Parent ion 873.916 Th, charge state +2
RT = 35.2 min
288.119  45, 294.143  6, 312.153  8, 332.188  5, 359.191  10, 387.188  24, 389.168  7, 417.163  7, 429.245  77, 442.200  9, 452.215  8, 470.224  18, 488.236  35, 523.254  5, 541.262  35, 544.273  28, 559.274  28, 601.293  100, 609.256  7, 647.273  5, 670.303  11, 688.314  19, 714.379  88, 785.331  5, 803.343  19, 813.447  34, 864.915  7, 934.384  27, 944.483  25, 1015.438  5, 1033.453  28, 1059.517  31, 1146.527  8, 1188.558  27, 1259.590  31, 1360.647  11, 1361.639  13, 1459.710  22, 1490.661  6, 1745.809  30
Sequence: SAEVTAEDMVLGDPNAK, 99%
PTMs: none
Formula: C72H119N19O29S
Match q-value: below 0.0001
Source protein: Thiol:disulfide interchange protein dsbA (CCNA_00379, A0A0H3C562)
Neutral mass: 1745.817 Da
Order not shown by the fragments: S1-E3, P14-K17
Fragment ions: 429.245 is y4 | 544.273 is y5 | 601.293 is y6 | 714.379 is y7 | 813.447 is y8 | 944.483 is y9 | 1059.517 is y10 | 1188.558 is y11 | 1259.590 is y12 | 1360.647 is y13 | 1459.710 is y14 | 288.119 is b3 | 387.188 is b4 | 488.236 is b5 | 559.274 is b6 | 688.314 is b7 | 803.343 is b8 | 934.384 is b9 | 1033.453 is b10 | 1146.527 is b11 | 470.224 is b5-H2O | 541.262 is b6-H2O | 670.303 is b7-H2O | 785.331 is b8-H2O | 1015.438 is b10-H2O | 359.191 is a4 | 864.915 is prec-H2O^2 | 417.163 is int TAED

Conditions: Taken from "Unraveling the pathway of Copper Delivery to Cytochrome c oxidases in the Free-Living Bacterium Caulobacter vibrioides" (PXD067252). Organism: Caulobacter vibrioides NA1000. The sample: strain: NA1000; material: whole cells. The protease used was trypsin. Source instrument: timsTOF Pro.